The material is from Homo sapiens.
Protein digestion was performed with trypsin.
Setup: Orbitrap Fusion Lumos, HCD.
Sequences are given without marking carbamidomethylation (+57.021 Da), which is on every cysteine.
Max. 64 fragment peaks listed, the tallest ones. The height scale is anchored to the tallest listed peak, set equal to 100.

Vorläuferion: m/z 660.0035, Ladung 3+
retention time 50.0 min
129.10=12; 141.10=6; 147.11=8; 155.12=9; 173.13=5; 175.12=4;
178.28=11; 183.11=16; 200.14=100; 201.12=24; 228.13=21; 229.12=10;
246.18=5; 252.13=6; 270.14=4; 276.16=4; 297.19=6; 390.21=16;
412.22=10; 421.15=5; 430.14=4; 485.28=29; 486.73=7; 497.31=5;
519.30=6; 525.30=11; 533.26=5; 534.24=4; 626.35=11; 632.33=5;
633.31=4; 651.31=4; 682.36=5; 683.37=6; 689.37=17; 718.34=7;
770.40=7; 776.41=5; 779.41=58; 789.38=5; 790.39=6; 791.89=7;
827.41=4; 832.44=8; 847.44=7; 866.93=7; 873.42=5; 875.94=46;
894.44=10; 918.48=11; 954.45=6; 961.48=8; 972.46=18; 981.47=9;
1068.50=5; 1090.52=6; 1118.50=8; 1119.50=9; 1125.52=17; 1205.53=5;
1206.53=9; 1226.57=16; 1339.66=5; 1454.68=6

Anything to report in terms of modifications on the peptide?
Negative.

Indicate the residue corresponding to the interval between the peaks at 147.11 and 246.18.
Observed 99.07, residue mass 99.07, matched to valine (V).

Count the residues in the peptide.
Peptide length = 18 residues.

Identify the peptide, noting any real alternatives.
NLPAKDITGSSDPYCIVK - confident

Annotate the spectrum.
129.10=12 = y1-H2O; 141.10=6 = unknown; 147.11=8 = y1; 155.12=9 = unknown; 173.13=5 = unknown; 175.12=4 = unknown;
178.28=11 = unknown; 183.11=16 = unknown; 200.14=100 = a2; 201.12=24 = int. DI-CO; 228.13=21 = b2; 229.12=10 = int. DI;
246.18=5 = y2; 252.13=6 = unknown; 270.14=4 = unknown; 276.16=4 = unknown; 297.19=6 = a3; 390.21=16 = y6²⁺;
412.22=10 = int. PAKD; 421.15=5 = int. PYC; 430.14=4 = unknown; 485.28=29 = unknown; 486.73=7 = unknown; 497.31=5 = unknown;
519.30=6 = y4; 525.30=11 = int. PAKDI; 533.26=5 = unknown; 534.24=4 = int. PYCI; 626.35=11 = int. PAKDIT; 632.33=5 = unknown;
633.31=4 = unknown; 651.31=4 = unknown; 682.36=5 = y5; 683.37=6 = unknown; 689.37=17 = unknown; 718.34=7 = unknown;
770.40=7 = unknown; 776.41=5 = unknown; 779.41=58 = y6; 789.38=5 = unknown; 790.39=6 = unknown; 791.89=7 = y14²⁺;
827.41=4 = y15²⁺; 832.44=8 = unknown; 847.44=7 = unknown; 866.93=7 = y16-H2O²⁺; 873.42=5 = unknown; 875.94=46 = y16²⁺;
894.44=10 = y7; 918.48=11 = unknown; 954.45=6 = unknown; 961.48=8 = unknown; 972.46=18 = unknown; 981.47=9 = y8;
1068.50=5 = y9; 1090.52=6 = unknown; 1118.50=8 = unknown; 1119.50=9 = unknown; 1125.52=17 = y10; 1205.53=5 = unknown;
1206.53=9 = unknown; 1226.57=16 = y11; 1339.66=5 = y12; 1454.68=6 = y13